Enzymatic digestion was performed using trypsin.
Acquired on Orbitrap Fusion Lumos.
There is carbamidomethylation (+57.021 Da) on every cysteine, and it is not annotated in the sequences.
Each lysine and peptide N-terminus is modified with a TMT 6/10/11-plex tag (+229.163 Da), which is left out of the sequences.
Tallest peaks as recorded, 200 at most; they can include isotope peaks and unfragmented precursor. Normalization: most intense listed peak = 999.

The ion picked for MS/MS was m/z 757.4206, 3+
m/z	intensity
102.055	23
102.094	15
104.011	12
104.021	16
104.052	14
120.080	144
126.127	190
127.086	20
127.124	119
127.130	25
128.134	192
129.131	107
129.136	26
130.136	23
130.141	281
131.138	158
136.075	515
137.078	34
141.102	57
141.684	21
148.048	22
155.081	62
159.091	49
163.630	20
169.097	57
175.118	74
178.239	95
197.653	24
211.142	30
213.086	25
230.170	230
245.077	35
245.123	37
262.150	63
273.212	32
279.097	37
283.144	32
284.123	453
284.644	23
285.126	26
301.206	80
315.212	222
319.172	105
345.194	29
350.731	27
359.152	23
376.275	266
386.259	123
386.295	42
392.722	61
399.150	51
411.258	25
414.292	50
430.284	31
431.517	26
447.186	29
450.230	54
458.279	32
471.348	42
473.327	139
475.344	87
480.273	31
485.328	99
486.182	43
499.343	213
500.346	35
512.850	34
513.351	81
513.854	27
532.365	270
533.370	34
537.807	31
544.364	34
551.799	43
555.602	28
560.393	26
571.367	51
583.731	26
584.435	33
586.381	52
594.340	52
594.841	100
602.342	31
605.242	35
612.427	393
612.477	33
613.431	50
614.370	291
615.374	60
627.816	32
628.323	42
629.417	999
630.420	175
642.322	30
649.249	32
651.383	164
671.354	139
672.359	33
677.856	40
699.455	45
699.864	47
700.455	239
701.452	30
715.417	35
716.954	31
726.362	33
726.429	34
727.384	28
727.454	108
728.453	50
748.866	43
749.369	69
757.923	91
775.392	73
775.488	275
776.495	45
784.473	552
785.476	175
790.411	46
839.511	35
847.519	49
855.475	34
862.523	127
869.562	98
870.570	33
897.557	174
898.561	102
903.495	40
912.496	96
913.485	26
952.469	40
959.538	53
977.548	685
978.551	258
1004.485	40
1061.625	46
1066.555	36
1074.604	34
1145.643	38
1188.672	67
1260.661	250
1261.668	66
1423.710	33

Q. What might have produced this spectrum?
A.
* GVILYSDPADYFAPGVK (very high, 99%)

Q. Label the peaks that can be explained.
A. 120.08 [immonium F]; 126.13 [reporter ion]; 127.09 [PG-CO internal]; 127.12 [reporter ion]; 127.13 [reporter ion]; 128.13 [reporter ion]; 129.13 [reporter ion]; 129.14 [reporter ion]; 130.14 [reporter ion]; 130.14 [reporter ion]; 131.14 [reporter ion]; 136.08 [immonium Y]; 137.08 [immonium Y isotope]; 141.10 [PA-CO internal]; 155.08 [PG internal]; 169.10 [PA internal]; 213.09 [DP internal]; 230.17 [whole tag]; 279.10 [DY internal]; 284.12 [DPA internal]; 285.13 [DPA internal isotope]; 315.21 [y4++]; 350.73 [y5++]; 376.28 [y1]; 386.26 [b2]; 399.15 [DPAD internal]; 447.19 [PADY internal]; 471.35 [a3]; 475.34 [y2]; 499.34 [b3]; 500.35 [b3 isotope]; 532.37 [y3]; 533.37 [y3 isotope]; 584.44 [a4]; 612.43 [b4]; 613.43 [b4 isotope]; 629.42 [y4]; 630.42 [y4 isotope]; 700.46 [y5]; 701.45 [y5 isotope]; 775.49 [b5]; 776.50 [b5 isotope]; 847.52 [y6]; 862.52 [b6]; 959.54 [b7-H2O]; 977.55 [b7]; 978.55 [b7 isotope]; 1074.60 [b8]; 1145.64 [b9]; 1260.66 [b10]; 1261.67 [b10 isotope]